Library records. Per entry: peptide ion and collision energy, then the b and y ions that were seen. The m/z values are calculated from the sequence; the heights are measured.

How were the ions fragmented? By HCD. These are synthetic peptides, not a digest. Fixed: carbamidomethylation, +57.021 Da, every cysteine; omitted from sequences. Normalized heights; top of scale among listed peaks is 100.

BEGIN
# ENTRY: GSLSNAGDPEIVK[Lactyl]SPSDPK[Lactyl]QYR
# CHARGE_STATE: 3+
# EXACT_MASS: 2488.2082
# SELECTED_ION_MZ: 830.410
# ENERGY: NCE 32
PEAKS
  1448.738[4] [y11]
  1427.701[1] [b14]
  1349.670[21] [y10]
  1216.601[1] [y21²⁺]
  1149.553[80] [y9]
  1140.553[5] [b12]
  1116.543[3] [y19²⁺]
  1062.521[87] [y8]
  1041.485[16] [b11]
  1012.495[1] [b19²⁺]
  980.487[2] [y16²⁺]
  965.469[14] [y7]
  928.401[13] [b10]
  912.437[1] [b18²⁺]
  894.462[5] [y14²⁺]
  799.358[1] [b9]
  781.415[4] [y12²⁺]
  763.410[100] [y5]
  702.305[26] [b8]
  675.338[2] [y10²⁺]
  666.357[5] [y4]
  575.280[13] [y9²⁺]
  531.764[31] [y8²⁺]
  530.257[17] [b6]
  466.241[15] [y3]
  459.220[2] [b5]
  382.208[12] [y5²⁺]
  345.177[4] [b4]
  338.182[18] [y2]
  258.145[11] [b3]
  175.119[47] [y1]
  145.061[6] [b2]
END

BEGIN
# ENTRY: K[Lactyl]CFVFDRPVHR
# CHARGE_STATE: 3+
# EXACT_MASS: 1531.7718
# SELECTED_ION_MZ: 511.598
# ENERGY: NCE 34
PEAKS
  926.495[1] [y7]
  664.400[3] [y5]
  586.820[100] [y9²⁺]
  513.286[26] [y8²⁺]
  508.299[15] [y4]
  463.751[17] [y7²⁺]
  390.217[3] [y6²⁺]
  332.704[38] [y5²⁺]
  312.178[2] [y2]
  175.119[47] [y1]
END

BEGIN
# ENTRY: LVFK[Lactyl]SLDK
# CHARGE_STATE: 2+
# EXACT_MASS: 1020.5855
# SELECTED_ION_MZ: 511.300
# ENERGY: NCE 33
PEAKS
  908.509[18] [y7]
  809.440[100] [y6]
  662.372[24] [y5]
  462.256[34] [y4]
  438.247[37] [b7²⁺]
  405.224[11] [y6²⁺]
  375.224[9] [y3]
  262.140[11] [y2]
  213.160[24] [b2]
  147.113[16] [y1]
END

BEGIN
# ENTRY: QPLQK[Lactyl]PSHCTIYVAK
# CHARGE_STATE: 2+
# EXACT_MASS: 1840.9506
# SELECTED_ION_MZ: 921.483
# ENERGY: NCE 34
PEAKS
  480.282[43] [y4]
  467.261[31] [b4]
  339.203[100] [b3]
  317.218[52] [y3]
  218.150[97] [y2]
  147.113[91] [y1]
END

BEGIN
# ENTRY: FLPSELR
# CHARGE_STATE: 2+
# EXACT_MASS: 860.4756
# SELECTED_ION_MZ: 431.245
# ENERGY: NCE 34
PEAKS
  601.330[100] [y5]
  504.278[52] [y4]
  417.246[9] [y3]
  358.213[2] [b3]
  301.169[25] [y5²⁺]
  288.203[30] [y2]
  261.160[30] [b2]
  175.119[29] [y1]
END